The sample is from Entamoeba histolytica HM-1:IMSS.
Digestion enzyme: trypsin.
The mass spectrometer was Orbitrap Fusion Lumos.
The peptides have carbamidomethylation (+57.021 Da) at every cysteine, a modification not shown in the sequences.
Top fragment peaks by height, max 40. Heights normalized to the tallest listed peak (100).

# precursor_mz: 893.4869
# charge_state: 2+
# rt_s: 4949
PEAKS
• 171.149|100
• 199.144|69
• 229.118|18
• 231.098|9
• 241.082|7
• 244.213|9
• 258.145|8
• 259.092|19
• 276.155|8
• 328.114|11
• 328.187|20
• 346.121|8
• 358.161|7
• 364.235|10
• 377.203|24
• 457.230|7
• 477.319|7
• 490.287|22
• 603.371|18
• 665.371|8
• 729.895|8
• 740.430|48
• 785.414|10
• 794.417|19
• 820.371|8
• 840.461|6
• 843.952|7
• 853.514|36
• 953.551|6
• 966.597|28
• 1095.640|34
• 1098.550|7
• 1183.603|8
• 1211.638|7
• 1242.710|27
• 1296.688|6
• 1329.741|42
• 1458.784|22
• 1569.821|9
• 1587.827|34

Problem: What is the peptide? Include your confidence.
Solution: VVEESFEIIHLLTEK
Confidence in the match: high
Runners-up: nothing close

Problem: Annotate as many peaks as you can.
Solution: 171.15 is a2, 199.14 is b2, 229.12 is internal VE, 231.10 is internal TE, 241.08 is internal EE-H2O, 258.15 is y2-H2O, 259.09 is internal EE, 276.16 is y2, 328.19 is b3, 358.16 is internal VEE, 364.24 is internal IIH, 377.20 is y3, 457.23 is b4, 477.32 is internal IIHL, 490.29 is y4, 603.37 is y5, 665.37 is y11^2, 729.90 is y12^2, 740.43 is y6, 785.41 is y13-H2O^2, 794.42 is y13^2, 820.37 is b7, 843.95 is y14^2, 853.51 is y7, 966.60 is y8, 1095.64 is y9, 1183.60 is b10, 1242.71 is y10, 1296.69 is b11, 1329.74 is y11, 1458.78 is y12, 1569.82 is y13-H2O, 1587.83 is y13

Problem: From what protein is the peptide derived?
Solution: Small ribosomal subunit protein uS7 (RPS5, O15587), residues 94 to 108.

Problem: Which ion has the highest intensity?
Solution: m/z 171.149 = a2; the first 2 residues (VV), charge 1+, minus CO.